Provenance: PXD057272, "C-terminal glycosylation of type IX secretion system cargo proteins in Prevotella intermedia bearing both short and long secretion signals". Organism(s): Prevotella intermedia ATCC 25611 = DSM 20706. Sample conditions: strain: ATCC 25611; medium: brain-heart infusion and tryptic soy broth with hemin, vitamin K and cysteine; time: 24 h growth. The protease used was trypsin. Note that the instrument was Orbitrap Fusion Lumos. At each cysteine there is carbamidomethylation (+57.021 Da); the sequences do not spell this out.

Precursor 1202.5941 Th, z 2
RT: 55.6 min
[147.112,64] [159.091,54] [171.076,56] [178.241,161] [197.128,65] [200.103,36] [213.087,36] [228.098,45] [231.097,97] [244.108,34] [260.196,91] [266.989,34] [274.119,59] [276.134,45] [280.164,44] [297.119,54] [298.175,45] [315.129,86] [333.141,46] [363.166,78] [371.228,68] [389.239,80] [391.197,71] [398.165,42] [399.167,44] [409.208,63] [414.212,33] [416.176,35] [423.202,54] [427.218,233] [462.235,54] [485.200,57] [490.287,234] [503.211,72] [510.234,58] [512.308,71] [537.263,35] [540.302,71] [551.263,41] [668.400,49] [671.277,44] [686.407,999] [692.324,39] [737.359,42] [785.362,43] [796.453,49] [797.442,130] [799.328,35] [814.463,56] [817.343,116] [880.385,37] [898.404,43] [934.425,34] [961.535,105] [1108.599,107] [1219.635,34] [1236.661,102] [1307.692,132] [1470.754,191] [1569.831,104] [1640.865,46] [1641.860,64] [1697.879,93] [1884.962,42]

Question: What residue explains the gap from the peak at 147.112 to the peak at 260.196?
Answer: The two peaks differ by 113.084; this matches leucine or isoleucine (L/I), residue mass 113.084.

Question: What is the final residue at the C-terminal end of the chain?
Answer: Lysine (K).

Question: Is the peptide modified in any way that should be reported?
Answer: No, nothing to report.

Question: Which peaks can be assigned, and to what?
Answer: 147.112 y1 +K; 260.196 y2 +I; 389.239 y3 +E; 490.287 y4 +T; 686.407 y6 +PV; 814.463 y7 +Q; 961.535 y8 +F; 1108.599 y9 +F; 1236.661 y10 +Q; 1307.692 y11 +A; 1470.754 y12 +Y; 1569.831 y13 +V; 1640.865 y14 +A; 1697.879 y15 +G; 333.141 b4; 934.425 b10; 371.228 y3-H2O; 668.400 y6-H2O; 796.453 y7-H2O; 797.442 y7-NH3; 1219.635 y10-NH3; 171.076 b2-H2O; 315.129 b4-H2O; 416.176 b5-H2O; 503.211 b6-H2O; 817.343 b9-H2O; 197.128 PV internal; 200.103 AQ internal; 213.087 TE-H2O internal; 231.097 TE internal; 244.108 WG internal; 274.119 SW internal; 276.134 QF internal; 280.164 PVT-H2O internal; 298.175 PVT internal; 363.166 YAQ internal; 391.197 GAVY internal; 414.212 WGAV internal; 423.202 QFF internal; 427.218 PVTE internal; 462.235 VYAQ internal; 510.234 YAQF internal; 540.302 PVTEI internal; 551.263 QFFQ internal; 159.091 immonium W; 1641.860 y14 iso1

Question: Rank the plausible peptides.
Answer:
#1 TSSGTSWGAVYAQFFQPVTEIK [99%]